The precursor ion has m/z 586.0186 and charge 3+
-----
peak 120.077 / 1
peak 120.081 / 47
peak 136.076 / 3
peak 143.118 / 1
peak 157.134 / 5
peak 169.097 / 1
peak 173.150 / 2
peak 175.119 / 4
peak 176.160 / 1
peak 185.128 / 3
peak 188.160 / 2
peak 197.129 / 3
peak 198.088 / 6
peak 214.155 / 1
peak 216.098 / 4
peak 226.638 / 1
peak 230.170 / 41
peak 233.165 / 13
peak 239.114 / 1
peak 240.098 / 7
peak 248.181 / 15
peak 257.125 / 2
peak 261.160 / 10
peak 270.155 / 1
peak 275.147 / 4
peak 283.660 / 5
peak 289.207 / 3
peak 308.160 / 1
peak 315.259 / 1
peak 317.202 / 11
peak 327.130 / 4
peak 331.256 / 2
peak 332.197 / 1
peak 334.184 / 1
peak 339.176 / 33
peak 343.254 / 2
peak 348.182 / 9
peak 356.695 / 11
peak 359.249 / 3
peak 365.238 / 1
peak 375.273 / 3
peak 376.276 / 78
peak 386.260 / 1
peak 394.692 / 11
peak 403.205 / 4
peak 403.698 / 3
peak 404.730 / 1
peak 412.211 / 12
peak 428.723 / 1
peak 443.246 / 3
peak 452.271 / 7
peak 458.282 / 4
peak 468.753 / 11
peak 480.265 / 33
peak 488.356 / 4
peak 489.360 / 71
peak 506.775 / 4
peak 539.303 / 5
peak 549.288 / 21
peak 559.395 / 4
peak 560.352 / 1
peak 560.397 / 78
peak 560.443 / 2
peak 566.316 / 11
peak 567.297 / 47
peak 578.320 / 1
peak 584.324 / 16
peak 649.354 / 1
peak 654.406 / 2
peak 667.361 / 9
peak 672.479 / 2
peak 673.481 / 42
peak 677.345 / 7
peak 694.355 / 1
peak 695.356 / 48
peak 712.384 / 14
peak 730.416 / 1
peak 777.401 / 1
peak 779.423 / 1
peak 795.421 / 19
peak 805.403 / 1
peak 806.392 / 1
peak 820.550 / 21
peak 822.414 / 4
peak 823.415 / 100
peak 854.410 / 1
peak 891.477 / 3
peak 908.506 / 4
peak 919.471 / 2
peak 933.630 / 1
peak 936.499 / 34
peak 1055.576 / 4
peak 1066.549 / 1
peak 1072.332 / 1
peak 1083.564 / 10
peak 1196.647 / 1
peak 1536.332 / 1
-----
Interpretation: [+229.1629]-SYSQQLFLALK[+229.1629]
Probability: 0.99
Next best: none
Calculated mass: 1755.0337 Da
Mass error: +0.2 ppm
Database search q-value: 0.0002
Protein: Serine/threonine-protein kinase PRP4 homolog (PRP4K, Q13523)
Organism: Homo sapiens
What each peak is: 120.081: imm. F, 136.076: imm. Y, 157.134: int LA-CO, 185.128: int LA, 198.088: int SQ-H2O, 216.098: int SQ, 230.170: whole tag, 233.165: int LF-CO, 257.125: int QQ, 261.160: int LF, 289.207: a1, 317.202: b1, 332.197: int FLA, 359.249: y1-NH3, 376.276: y1, 452.271: a2, 480.265: b2, 489.360: y2, 539.303: a3, 549.288: b3-H2O, 560.397: y3, 567.297: b3, 667.361: a4, 673.481: y4, 677.345: b4-H2O, 695.356: b4, 795.421: a5, 805.403: b5-H2O, 806.392: b5-NH3, 820.550: y5, 823.415: b5, 908.506: a6, 919.471: b6-NH3, 933.630: y6, 936.499: b6, 1055.576: a7, 1066.549: b7-NH3, 1083.564: b7, 1196.647: b8

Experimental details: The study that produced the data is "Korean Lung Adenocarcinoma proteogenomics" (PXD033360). Species of origin: Homo sapiens. Recorded for this sample: material: lung tissue; clinical group: never-smoker lung adenocarcinoma without EGFR or ALK alteration; extract: tryptic peptides, high-pH reversed-phase fraction, global proteome; fraction: 24. Proteins were digested with trypsin. Fragmentation: HCD; instrument: Q Exactive.